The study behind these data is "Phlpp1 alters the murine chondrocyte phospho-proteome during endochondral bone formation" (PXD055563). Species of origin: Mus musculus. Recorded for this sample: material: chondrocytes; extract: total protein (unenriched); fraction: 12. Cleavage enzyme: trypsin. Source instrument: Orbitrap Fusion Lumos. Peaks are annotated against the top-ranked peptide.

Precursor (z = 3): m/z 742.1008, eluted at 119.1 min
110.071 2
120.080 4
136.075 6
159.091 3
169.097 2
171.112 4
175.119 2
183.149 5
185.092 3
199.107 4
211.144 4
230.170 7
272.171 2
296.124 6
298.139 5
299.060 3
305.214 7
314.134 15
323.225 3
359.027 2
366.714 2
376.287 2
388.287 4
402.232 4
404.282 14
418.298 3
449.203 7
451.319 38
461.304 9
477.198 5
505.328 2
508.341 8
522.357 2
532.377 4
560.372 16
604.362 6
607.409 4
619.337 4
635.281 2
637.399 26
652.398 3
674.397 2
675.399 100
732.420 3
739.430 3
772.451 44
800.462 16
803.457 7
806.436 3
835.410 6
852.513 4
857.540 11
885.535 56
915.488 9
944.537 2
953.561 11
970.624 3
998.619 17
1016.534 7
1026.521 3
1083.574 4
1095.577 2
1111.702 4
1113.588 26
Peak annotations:
y1 +K[TMTpro] 451.319
y2 +W 637.399
y3 +Y 800.462
y4 +D 915.488
y5 +T 1016.534
y6 +P 1113.588
b1 +[TMTpro]-V 404.282
b2 +G 461.304
b3 +V 560.372
b4 +D 675.399
b5 +P 772.451
b6 +L 885.535
b7 +I 998.619
b8 +I 1111.702
y6-H2O 1095.577
a1 376.287
a3 532.377
a6 857.540
a7 970.624
int PT-CO 171.112
int PL-CO 183.149
int PT 199.107
int PL 211.144
int PTD-H2O 296.124
int PTD 314.134
int PTDY 477.198
Y immonium 136.075
W immonium 159.091
whole tag 305.214
Hits:
1. [TMTpro]-VGVDPLIIPTDYWK[TMTpro]	0.99
Modifications: a TMTpro tag on the N-terminus and a TMTpro tag on K14 | Chemical formula: C94[13C]14H168N18[15N]4O27 | Calculated mass: 2223.2800 Da | Mass error: +0.2 ppm | Organism: Mus musculus | Observed mass: 2223.281 Da | Order not fixed by the main ion series: none